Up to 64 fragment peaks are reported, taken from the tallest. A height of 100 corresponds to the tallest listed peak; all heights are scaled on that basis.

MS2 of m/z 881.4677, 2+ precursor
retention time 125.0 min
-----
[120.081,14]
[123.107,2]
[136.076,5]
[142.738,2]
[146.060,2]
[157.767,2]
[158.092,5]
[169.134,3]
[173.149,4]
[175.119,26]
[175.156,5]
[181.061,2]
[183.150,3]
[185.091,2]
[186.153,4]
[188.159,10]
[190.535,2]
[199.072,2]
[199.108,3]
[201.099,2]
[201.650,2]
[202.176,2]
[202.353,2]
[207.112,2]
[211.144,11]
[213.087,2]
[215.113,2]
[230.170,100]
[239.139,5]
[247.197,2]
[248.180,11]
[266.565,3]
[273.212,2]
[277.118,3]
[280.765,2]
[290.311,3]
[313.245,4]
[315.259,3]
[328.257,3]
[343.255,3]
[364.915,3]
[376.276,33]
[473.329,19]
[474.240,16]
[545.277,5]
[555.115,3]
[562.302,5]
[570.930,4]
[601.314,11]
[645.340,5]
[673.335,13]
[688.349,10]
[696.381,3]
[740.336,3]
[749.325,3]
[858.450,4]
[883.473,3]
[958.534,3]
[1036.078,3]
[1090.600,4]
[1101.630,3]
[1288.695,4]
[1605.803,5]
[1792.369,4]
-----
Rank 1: (tmt)-EDAQPLVFEVTER - 90%
PTMs: a TMT 6/10/11-plex tag on the N-terminus
Calculated monoisotopic mass: 1760.9148 Da
Error: +3.4 ppm
Explained intensity: 44%
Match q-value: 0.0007
Residues the ladder does not order: E1-D2, P5-L6, V7-E12
Peaks accounted for:
-----
[120.081,14] = immonium F
[123.107,2] = ?
[136.076,5] = ?
[142.738,2] = ?
[146.060,2] = ?
[157.767,2] = ?
[158.092,5] = y1-NH3
[169.134,3] = ?
[173.149,4] = ?
[175.119,26] = y1
[175.156,5] = ?
[181.061,2] = ?
[183.150,3] = ?
[185.091,2] = ?
[186.153,4] = ?
[188.159,10] = ?
[190.535,2] = ?
[199.072,2] = ?
[199.108,3] = ?
[201.099,2] = ?
[201.650,2] = ?
[202.176,2] = ?
[202.353,2] = ?
[207.112,2] = ?
[211.144,11] = ?
[213.087,2] = ?
[215.113,2] = ?
[230.170,100] = cleaved tag
[239.139,5] = ?
[247.197,2] = ?
[248.180,11] = ?
[266.565,3] = ?
[273.212,2] = ?
[277.118,3] = ?
[280.765,2] = ?
[290.311,3] = ?
[313.245,4] = ?
[315.259,3] = ?
[328.257,3] = ?
[343.255,3] = ?
[364.915,3] = ?
[376.276,33] = ?
[473.329,19] = ?
[474.240,16] = b2
[545.277,5] = b3
[555.115,3] = ?
[562.302,5] = ?
[570.930,4] = ?
[601.314,11] = ?
[645.340,5] = a4
[673.335,13] = b4
[688.349,10] = ?
[696.381,3] = ?
[740.336,3] = ?
[749.325,3] = ?
[858.450,4] = ?
[883.473,3] = b6
[958.534,3] = ?
[1036.078,3] = ?
[1090.600,4] = ?
[1101.630,3] = ?
[1288.695,4] = y11
[1605.803,5] = ?
[1792.369,4] = ?
-----

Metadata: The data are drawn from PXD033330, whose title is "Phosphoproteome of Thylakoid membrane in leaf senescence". Sample from Arabidopsis thaliana. The study asks how the thylakoid kinase STN7 affects leaf senescence in Arabidopsis. Thylakoid membrane proteomes and phosphoproteomes from wild type and stn7 mutant leaves across senescence were compared using 6-plex TMT labelling, with all conditions mixed in each run. Sample details: material: leaf thylakoid membrane; extract: phosphopeptides (Fe3+-NTA IMAC enrichment); fraction: 03. Cleavage enzyme: trypsin. Mass spectrometer used: Q Exactive.